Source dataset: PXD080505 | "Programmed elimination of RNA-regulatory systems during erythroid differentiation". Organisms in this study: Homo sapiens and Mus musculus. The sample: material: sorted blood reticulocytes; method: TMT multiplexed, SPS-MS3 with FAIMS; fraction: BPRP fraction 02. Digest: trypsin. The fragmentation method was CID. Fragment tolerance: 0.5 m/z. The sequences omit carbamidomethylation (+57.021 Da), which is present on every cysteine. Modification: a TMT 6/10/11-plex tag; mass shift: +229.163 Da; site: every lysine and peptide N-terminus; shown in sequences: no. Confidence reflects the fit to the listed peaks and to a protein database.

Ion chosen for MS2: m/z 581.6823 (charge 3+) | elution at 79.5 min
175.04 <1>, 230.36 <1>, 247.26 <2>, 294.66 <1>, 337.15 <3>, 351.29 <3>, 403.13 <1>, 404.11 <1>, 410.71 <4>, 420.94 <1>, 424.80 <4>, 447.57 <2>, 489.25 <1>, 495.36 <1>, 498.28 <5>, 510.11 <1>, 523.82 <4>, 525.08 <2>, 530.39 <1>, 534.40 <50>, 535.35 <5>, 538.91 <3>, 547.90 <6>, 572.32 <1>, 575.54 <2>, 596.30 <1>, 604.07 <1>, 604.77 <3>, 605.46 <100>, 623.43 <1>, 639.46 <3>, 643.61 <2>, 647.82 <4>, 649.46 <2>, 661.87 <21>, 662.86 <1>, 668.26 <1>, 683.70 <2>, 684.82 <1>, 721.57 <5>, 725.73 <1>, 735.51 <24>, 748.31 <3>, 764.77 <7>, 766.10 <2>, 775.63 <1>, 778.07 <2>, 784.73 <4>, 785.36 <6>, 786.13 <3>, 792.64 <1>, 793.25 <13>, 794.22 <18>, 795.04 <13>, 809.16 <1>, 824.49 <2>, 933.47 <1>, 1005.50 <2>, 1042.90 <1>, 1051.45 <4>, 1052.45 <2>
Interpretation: KGGFFVDLFVR
Match confidence: 99%
Modifications: only the fixed ones
Formula: C79[13C]8H133N17[15N]2O18
Explained intensity: 62%
Cleavages seen: 7 of 10
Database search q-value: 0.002
Measured neutral mass: 1742.025 Da
Stretches of unproven order: K1-G3, V10-R11
Peak assignments:
b3 2+	351.29
b4 2+	424.80
b5 2+	498.28
y4	534.40
y4 iso1	535.35
b6-H2O 2+	538.91
b6 2+	547.90
b7 2+	605.46
y5	649.46
b8 2+	661.87
b9 2+	735.51
y6	748.31